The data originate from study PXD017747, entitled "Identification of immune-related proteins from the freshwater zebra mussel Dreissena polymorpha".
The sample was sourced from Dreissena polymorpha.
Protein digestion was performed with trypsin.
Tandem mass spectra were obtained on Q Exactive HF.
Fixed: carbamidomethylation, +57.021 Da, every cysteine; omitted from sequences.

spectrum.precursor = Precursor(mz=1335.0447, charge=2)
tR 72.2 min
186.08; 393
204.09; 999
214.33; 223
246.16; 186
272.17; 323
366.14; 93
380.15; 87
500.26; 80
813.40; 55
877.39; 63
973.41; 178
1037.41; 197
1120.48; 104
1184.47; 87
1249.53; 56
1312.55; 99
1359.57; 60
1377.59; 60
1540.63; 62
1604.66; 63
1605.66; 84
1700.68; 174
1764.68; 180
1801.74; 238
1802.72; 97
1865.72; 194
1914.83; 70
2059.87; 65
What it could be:
* GSSWEGSLTCYEQFCETM(+15.99)NNPR: 0.90
Calculated monoisotopic mass: 2668.0628 Da; Mass error: +4.5 ppm; Share of listed intensity explained: 41%; Backbone bonds with an ion: 9 of 21; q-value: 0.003; Order taken from the database: G1-L8, Y11-E12, E16-M18, P21-R22
Identified fragments: y(2) = 272.17, y(4) = 500.26, y(7) = 877.39, y(8) = 1037.41, y(9) = 1184.47, y(10) = 1312.55, y(12) = 1604.66, y(13) = 1764.68, y(14) = 1865.72, y(8)-CH4SO = 973.41, y(9)-CH4SO = 1120.48, y(11)-CH4SO = 1377.59, y(13)-CH4SO = 1700.68, y(12) isotope = 1605.66